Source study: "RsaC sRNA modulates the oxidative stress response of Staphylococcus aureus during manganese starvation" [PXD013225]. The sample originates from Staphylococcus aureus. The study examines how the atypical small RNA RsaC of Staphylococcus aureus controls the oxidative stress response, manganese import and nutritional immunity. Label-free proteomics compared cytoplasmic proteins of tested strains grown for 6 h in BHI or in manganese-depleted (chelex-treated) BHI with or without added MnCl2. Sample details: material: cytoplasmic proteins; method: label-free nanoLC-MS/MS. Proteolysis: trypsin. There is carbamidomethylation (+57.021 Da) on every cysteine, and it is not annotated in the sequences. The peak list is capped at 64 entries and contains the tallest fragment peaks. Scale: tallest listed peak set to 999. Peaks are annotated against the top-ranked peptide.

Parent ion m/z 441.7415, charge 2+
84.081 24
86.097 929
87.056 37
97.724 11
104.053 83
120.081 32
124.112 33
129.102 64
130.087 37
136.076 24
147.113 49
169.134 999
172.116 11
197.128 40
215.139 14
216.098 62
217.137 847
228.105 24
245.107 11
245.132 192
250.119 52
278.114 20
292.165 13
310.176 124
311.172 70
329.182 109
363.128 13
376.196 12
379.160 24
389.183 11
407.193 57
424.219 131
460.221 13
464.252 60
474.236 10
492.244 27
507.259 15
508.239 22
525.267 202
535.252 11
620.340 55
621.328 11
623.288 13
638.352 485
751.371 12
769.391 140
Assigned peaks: 147.113 y1, 310.176 y2, 424.219 y3, 525.267 y4, 638.352 y5, 769.391 y6, 245.132 b2, 129.102 y1-H2O, 130.087 y1-NH3, 292.165 y2-H2O, 407.193 y3-NH3, 507.259 y4-H2O, 508.239 y4-NH3, 620.340 y5-H2O, 621.328 y5-NH3, 376.196 y6-H2O++, 217.137 a2, 197.128 int LT-H2O, 215.139 int LT, 216.098 int TN, 250.119 int NY-CO, 278.114 int NY, 311.172 int LTN-H2O, 329.182 int LTN, 379.160 int TNY, 460.221 int MLTN, 492.244 int LTNY, 84.081 imm. K-NH3, 86.097 imm. L/I, 87.056 imm. N, 104.053 imm. M, 136.076 imm. Y
Peptide: LMLTNYK - 0.99
Modified residues: none
Elemental formula: C40H67N9O11S
Calculated monoisotopic mass: 881.4681 Da
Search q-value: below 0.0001
Precursor neutral mass: 881.468 Da
Order taken from the database: none